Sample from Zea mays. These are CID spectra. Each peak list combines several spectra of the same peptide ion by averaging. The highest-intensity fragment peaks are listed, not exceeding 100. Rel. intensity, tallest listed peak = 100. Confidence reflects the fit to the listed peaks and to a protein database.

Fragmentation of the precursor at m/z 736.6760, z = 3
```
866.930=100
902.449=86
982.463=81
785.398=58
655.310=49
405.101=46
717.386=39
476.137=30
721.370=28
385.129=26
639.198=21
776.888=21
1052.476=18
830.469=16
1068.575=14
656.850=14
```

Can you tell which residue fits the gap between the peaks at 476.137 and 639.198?
They sit 163.061 apart, and that matches tyrosine (Y) (residue mass 163.063).

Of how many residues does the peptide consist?
Residue count: 18.

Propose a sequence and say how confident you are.
DEC[Carbamidomethyl]AYQEMITHLPLC[Carbamidomethyl]SIK (near certain)

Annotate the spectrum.
b3 405.10, b4 476.14, b5 639.20, y16^3+ 655.31, y11^2+ 656.85, y6 717.39, y12^2+ 721.37, y13-17^2+ 776.89, y13^2+ 785.40, y7 830.47, y14^2+ 866.93, y15^2+ 902.45, y16^2+ 982.46, y9 1068.58